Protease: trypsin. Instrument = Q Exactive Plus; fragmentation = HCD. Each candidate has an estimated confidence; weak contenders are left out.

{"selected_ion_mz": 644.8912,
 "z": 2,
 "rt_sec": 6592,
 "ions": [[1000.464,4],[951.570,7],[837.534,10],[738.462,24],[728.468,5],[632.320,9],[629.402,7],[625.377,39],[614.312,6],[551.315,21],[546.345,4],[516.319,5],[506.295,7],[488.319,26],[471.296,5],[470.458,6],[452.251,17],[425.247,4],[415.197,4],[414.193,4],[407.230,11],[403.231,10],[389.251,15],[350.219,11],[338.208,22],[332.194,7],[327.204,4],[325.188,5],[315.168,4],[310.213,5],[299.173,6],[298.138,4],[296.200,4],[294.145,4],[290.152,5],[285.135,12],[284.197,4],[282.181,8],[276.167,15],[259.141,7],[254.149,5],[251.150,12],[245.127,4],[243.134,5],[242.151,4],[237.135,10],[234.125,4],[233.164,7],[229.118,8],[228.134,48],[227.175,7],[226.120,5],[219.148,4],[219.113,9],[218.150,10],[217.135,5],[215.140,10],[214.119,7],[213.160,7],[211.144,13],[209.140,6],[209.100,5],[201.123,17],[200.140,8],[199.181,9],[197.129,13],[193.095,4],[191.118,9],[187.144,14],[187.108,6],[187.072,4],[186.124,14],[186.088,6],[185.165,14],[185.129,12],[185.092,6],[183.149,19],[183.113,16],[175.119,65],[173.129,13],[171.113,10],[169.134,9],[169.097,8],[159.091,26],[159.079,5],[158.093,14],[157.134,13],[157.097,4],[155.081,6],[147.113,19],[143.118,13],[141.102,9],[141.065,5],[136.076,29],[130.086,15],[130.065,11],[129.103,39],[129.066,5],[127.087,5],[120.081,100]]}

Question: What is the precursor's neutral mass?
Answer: 1287.768 Da = 2 × (m/z − 1.00728).

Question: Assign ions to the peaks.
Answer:
175.119  y1
625.377  y5
488.319  y4
738.462  y6
338.208  b3
551.315  b5
452.251  b4
276.167  y2
389.251  y3
158.093  y1-17
197.129  a2
350.219  internal VLH
837.534  y7
951.570  y8
259.141  y2-17
310.213  a3
471.296  y4-17
327.204  internal LNV

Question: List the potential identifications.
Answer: [Gln->pyro-Glu]-QLLNVLHVITR (prob. 99%)

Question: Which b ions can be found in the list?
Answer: b3, b4 and b5.

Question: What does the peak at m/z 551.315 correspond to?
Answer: m/z 551.315 is due to b5, that is, the first 5 residues (QLLNV), charge 1+.

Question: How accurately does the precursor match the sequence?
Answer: The mass error is +1.2 ppm, as the calculated m/z is 644.8904.

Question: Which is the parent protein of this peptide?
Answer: Alpha-1,4 glucan phosphorylase (malP_2, A0A080LVW7, Candidatus Accumulibacter), residues 560 to 570 (not unique: other genes encoding it, 2).